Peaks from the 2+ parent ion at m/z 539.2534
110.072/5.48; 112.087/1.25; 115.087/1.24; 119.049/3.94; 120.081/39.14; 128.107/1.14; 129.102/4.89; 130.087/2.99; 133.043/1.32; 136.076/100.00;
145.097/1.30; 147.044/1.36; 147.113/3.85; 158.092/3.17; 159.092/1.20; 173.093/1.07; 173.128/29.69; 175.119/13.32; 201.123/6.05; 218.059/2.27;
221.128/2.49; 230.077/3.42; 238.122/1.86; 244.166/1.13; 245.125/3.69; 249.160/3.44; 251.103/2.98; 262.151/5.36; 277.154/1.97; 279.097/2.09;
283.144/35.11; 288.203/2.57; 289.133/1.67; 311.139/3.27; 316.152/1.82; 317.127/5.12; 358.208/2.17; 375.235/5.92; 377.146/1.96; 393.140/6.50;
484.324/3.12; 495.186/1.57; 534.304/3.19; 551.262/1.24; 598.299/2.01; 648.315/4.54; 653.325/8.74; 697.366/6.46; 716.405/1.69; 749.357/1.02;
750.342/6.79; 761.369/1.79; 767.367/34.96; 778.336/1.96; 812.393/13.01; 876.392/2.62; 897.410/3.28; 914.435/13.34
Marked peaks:
- y1 +R, 175.119
- y2 +S, 262.151
- y3 +L, 375.235
- y5 +DY, 653.325
- y6 +N, 767.367
- y7 +F, 914.435
- b2 +YF, 311.139
- y1-NH3, 158.092
- y2-NH3, 245.125
- y3-NH3, 358.208
- y6-H2O, 749.357
- y6-NH3, 750.342
- y7-NH3, 897.410
- a2, 283.144
- internal LS-CO, 173.128
- internal LS, 201.123
- internal ND, 230.077
- internal YL-CO, 249.160
- internal DY-CO, 251.103
- internal YL, 277.154
- internal DY, 279.097
- internal FND, 377.146
- internal NDY, 393.140
- immonium R-NH3, 112.087
- immonium F, 120.081
- immonium Y, 136.076
Possible peptides: {"YFNDYLSR": "80%", "YFNDYISR": "15%"}
Neutral mass: 1076.492 Da

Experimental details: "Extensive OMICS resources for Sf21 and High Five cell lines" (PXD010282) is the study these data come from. The study's record names Spodoptera frugiperda and Trichoplusia ni. The proteins had been digested by trypsin. Note that fragments of known charge are reported as if singly charged.